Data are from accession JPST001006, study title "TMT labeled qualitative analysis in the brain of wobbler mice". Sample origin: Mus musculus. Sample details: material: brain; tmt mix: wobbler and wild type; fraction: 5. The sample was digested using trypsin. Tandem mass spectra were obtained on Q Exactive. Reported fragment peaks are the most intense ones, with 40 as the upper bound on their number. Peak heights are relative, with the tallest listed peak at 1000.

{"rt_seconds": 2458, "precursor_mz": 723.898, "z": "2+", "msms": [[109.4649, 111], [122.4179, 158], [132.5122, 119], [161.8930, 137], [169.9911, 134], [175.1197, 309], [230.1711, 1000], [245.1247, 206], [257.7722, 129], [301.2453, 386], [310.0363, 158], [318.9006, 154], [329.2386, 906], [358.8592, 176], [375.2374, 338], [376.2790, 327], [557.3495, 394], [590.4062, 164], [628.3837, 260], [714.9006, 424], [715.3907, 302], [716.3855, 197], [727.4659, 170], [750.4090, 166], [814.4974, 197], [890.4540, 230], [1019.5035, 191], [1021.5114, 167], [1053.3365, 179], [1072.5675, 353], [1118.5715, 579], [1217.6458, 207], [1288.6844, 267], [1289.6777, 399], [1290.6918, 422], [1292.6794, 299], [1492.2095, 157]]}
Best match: (tmt)-VVEAVSEELSR (prob. 0.99)
Mods: a TMT 6/10/11-plex tag on the N-terminus; Matched intensity: 60%; Cleavages seen: 8 of 10; Protein: Exocyst complex component 2 (Exoc2, Q9D4H1); Position in protein: 828-838; Protein's organism: Mus musculus; Residues the ladder does not order: L9-S10
Identified fragments: 175.1197 [y1 +R], 375.2374 [y3 +LS], 890.4540 [y8], 1019.5035 [y9 +E], 1118.5715 [y10 +V], 329.2386 [b1 +(tmt)-V], 557.3495 [b3 +VE], 628.3837 [b4 +A], 727.4659 [b5 +V], 814.4974 [b6 +S], 1072.5675 [b8 +EE], 245.1247 [y2-NH3], 301.2453 [a1], 714.9006 [parent-H2O++], 715.3907 [parent-NH3++], 230.1711 [whole tag]